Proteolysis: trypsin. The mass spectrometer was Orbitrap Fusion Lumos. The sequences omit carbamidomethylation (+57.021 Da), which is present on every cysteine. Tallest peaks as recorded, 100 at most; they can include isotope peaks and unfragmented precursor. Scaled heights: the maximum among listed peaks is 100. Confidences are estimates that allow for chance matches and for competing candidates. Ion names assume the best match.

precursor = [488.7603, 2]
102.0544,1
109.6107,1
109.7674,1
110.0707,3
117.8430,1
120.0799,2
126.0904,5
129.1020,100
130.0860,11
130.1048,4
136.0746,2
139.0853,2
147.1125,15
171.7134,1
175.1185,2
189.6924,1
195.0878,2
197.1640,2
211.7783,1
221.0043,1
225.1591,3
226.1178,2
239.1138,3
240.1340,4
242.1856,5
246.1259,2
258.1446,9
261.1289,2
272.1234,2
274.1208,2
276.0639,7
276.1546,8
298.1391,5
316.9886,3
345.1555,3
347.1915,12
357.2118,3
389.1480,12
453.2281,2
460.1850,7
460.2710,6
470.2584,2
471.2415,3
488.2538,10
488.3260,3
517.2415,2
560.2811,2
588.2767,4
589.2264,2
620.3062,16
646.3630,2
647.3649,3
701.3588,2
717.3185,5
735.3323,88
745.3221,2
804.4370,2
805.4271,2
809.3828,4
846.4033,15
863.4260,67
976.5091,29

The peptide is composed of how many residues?
The peptide is 8 residues long.

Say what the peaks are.
- Imm-E, 102.05
- y1-H2O, 129.10
- y1-NH3, 130.09
- y1-H2O isotope, 130.10
- y1, 147.11
- b2-NH3, 225.16
- b2, 242.19
- int. CL-CO, 246.13
- y2-H2O, 258.14
- int. CL, 274.12
- int. DC, 276.06
- y2, 276.15
- int. CLA, 345.16
- y3, 347.19
- b3, 357.21
- int. DCL, 389.15
- int. DCLA, 460.19
- y4, 460.27
- b4, 517.24
- y5, 620.31
- b6, 701.36
- y6-H2O, 717.32
- y6, 735.33
- y7-NH3, 846.40
- y7, 863.43
- parent, 976.51

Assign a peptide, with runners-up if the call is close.
LKDCLAEK [firm]